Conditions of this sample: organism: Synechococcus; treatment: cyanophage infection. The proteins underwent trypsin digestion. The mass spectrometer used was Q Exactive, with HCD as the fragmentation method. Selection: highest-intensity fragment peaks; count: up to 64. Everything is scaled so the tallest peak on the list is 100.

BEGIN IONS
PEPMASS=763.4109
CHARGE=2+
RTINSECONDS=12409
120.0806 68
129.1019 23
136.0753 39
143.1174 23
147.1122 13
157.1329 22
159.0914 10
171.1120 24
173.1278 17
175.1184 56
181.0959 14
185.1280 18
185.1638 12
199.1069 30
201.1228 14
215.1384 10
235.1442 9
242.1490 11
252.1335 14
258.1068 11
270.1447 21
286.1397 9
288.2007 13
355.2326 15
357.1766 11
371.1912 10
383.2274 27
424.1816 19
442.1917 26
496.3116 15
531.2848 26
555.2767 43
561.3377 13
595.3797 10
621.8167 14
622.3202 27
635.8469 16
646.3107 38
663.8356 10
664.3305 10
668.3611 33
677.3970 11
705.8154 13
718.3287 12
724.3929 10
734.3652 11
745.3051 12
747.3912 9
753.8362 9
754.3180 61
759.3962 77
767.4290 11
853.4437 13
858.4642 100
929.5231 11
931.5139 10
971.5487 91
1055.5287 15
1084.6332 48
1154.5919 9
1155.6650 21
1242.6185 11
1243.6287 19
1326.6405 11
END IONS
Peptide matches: {"GDPTALLVIDNELR": "confident, 99%"}
Mods: none
Chemical formula: C66H112N18O23
Explained intensity: 57%
Bond coverage: 10 of 13
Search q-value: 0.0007
Measured neutral mass: 1524.807 Da
Peptide ends: one end was not made by the enzyme
Residues whose order the peaks leave open: G1-D2, P3-T4, N11-E12
Annotation: [(157.1329, "int AL-CO"), (171.1120, "int PT-CO"), (175.1184, "y1"), (181.0959, "int PT-H2O"), (185.1280, "int AL"), (199.1069, "int PT"), (252.1335, "int PTA-H2O"), (270.1447, "int PTA"), (288.2007, "y2"), (357.1766, "int NEL"), (383.2274, "int PTAL"), (424.1816, "b5-H2O"), (442.1917, "b5"), (496.3116, "int PTALL"), (531.2848, "y4"), (555.2767, "b6"), (595.3797, "int PTALLV"), (646.3107, "y5"), (668.3611, "b7"), (677.3970, "y12^2"), (759.3962, "y6"), (767.4290, "b8"), (858.4642, "y7"), (971.5487, "y8"), (1084.6332, "y9"), (1155.6650, "y10")]